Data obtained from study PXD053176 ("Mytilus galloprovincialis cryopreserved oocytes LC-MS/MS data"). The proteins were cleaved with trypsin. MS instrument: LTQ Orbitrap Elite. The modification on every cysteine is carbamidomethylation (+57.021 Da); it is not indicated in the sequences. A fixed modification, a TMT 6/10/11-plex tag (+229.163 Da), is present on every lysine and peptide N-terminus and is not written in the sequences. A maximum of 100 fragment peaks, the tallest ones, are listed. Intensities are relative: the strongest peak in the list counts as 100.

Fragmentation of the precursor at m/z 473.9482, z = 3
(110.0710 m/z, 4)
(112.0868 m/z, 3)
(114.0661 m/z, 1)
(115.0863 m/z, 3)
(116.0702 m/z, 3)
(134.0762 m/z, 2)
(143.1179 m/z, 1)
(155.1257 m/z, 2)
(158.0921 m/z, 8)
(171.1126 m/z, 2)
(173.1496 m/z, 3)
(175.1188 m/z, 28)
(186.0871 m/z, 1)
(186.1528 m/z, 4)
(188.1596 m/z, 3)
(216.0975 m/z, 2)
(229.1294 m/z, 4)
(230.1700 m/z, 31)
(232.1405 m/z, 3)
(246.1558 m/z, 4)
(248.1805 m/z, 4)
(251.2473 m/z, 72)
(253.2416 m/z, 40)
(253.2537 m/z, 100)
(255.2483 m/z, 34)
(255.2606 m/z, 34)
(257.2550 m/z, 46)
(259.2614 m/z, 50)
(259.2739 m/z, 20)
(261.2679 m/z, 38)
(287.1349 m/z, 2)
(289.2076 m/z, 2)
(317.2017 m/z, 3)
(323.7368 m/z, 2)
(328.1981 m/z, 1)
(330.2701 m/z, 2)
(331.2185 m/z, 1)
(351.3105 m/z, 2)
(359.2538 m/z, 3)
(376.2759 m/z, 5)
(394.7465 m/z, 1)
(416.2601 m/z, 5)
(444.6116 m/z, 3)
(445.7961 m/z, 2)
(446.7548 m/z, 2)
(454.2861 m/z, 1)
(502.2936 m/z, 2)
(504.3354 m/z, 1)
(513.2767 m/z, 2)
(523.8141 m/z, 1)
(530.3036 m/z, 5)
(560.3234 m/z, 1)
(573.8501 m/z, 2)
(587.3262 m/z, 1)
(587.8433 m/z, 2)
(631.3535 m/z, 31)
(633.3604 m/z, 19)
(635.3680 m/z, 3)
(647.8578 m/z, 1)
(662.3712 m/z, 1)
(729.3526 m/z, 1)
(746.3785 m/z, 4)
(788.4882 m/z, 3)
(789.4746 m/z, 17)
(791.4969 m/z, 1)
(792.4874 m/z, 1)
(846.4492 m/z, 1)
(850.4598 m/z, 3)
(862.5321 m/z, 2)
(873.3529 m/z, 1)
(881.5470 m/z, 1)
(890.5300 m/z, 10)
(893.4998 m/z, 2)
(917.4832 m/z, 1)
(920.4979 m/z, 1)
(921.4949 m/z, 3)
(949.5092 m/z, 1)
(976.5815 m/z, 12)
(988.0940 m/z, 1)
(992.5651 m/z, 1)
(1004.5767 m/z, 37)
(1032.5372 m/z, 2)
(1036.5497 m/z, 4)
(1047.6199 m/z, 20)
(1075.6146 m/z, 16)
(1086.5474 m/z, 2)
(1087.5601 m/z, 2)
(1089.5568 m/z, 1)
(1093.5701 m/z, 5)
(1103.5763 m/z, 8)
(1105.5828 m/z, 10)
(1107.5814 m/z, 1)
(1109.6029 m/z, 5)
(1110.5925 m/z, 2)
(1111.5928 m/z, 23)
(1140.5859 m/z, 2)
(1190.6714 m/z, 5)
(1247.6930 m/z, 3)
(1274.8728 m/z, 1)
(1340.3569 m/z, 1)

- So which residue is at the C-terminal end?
  Arginine, R.

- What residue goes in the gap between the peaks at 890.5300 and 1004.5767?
  The residue mass of asparagine (N) is 114.0429, which matches the gap of 114.0467.

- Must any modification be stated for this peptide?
  Modifications to report: none.

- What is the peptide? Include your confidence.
  SKDTNAVAR
Certainty: near certain, 99%

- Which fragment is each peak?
  imm. R-NH3 at 112.09, y1-NH3 at 158.09, y1 at 175.12, y2-NH3 at 229.13, tag ion at 230.17, y2 at 246.16, internal TNA at 287.13, a1 at 289.21, b1 at 317.20, y3-NH3 at 328.20, y4 at 416.26, y5-NH3 at 513.28, y5 at 530.30, b7++ at 587.84, y6 at 631.35, y7-NH3 at 729.35, y7 at 746.38, b4 at 890.53, a5 at 976.58, b5 at 1004.58, a6 at 1047.62, b6 at 1075.61

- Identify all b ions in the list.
  b1, b4, b5, b6 and b7.

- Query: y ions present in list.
  y1, y2, y4, y5, y6 and y7.

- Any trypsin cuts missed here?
  Cleavage was missed after K2, for a total of 1.

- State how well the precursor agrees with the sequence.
  Calculated m/z: 473.9489; error: -1.4 ppm.